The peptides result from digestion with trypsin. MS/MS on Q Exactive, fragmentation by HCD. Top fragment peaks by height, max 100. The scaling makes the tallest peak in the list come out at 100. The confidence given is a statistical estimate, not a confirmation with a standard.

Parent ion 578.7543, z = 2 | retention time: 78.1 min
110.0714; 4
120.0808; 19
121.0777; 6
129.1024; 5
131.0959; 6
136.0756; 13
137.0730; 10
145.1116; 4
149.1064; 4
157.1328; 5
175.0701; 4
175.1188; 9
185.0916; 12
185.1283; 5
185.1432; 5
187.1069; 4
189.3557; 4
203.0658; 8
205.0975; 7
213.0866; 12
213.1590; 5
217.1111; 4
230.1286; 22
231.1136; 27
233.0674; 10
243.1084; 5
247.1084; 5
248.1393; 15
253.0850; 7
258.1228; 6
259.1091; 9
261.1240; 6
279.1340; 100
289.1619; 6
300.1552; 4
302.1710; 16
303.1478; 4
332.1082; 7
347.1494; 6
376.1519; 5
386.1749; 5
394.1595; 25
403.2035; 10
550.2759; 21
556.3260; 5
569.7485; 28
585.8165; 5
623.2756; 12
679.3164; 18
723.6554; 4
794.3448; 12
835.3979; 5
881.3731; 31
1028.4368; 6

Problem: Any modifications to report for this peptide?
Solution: No modifications to list.

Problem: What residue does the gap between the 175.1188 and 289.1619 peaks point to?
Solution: The step is 114.0431; asparagine (N) has residue mass 114.0429 and matches it.

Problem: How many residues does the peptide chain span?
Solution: 9 residues.

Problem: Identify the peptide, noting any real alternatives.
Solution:
1) QFSDEFNNR, very high, 99%

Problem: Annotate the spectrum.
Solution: 120.0808 imm(F) | 175.1188 y1 | 248.1393 a2 | 258.1228 b2-H2O | 259.1091 b2-NH3 | 289.1619 y2 | 332.1082 internal SDE | 386.1749 y3-NH3 | 403.2035 y3 | 550.2759 y4 | 569.7485 precursor-H2O^2 | 679.3164 y5 | 794.3448 y6 | 881.3731 y7 | 1028.4368 y8

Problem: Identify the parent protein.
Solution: Uncharacterized protein (LOC112279263, A0A7I4DEZ7), residues 116 to 124.

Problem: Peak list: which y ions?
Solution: y1, y2, y3, y4, y5, y6, y7 and y8.